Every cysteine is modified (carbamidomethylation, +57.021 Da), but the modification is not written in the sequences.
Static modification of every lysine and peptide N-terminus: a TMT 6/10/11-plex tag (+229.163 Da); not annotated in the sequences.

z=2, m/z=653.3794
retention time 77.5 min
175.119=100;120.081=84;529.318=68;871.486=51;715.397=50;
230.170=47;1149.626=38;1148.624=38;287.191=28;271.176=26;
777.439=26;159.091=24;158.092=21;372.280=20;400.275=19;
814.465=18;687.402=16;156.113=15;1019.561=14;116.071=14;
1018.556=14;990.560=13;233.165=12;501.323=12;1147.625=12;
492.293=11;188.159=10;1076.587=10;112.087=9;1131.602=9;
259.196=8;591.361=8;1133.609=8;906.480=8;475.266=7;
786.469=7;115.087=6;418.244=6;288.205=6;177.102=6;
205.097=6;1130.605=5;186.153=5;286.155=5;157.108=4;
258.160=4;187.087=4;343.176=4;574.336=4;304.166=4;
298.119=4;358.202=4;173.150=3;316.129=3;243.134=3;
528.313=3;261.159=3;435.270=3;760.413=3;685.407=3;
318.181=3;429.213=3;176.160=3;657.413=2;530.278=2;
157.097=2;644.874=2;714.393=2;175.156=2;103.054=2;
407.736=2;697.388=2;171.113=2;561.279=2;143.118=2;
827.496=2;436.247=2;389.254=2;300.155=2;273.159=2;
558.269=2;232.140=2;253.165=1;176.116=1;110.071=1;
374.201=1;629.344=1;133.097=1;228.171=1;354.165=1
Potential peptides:
  GLEWVGFIR (almost certain, 99%)
Modifications: only the fixed ones; Formula: C60[13C]4H97N14[15N]O14; Mass error: -0.1 ppm; Share of listed intensity explained: 77%; Cleavages seen: 8 of 8; Organism: Homo sapiens
Peak labels:
* 175.119 = y(1)
* 288.205 = y(2)
* 435.270 = y(3)
* 492.293 = y(4)
* 591.361 = y(5)
* 777.439 = y(6)
* 906.480 = y(7)
* 1019.561 = y(8)
* 287.191 = b(1)
* 400.275 = b(2)
* 529.318 = b(3)
* 715.397 = b(4)
* 814.465 = b(5)
* 871.486 = b(6)
* 1018.556 = b(7)
* 157.108 = y(1)-H2O
* 158.092 = y(1)-NH3
* 271.176 = y(2)-NH3
* 418.244 = y(3)-NH3
* 475.266 = y(4)-NH3
* 574.336 = y(5)-NH3
* 760.413 = y(6)-NH3
* 697.388 = b(4)-H2O
* 259.196 = a(1)
* 372.280 = a(2)
* 501.323 = a(3)
* 687.402 = a(4)
* 786.469 = a(5)
* 990.560 = a(7)
* 157.097 = internal VG
* 177.102 = internal GF-CO
* 205.097 = internal GF
* 233.165 = internal FI-CO
* 243.134 = internal LE
* 258.160 = internal WV-CO
* 261.159 = internal FI
* 286.155 = internal WV
* 298.119 = internal EW-H2O
* 304.166 = internal VGF
* 316.129 = internal EW
* 318.181 = internal GFI
* 343.176 = internal WVG
* 429.213 = internal LEW
* 112.087 = immonium R-NH3
* 120.081 = immonium F
* 159.091 = immonium W
* 230.170 = cleaved tag

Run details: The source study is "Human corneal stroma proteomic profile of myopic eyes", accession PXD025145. Origin (species): Homo sapiens. Protein cleavage by trypsin. Mass spectrometer Q Exactive, fragmentation HCD.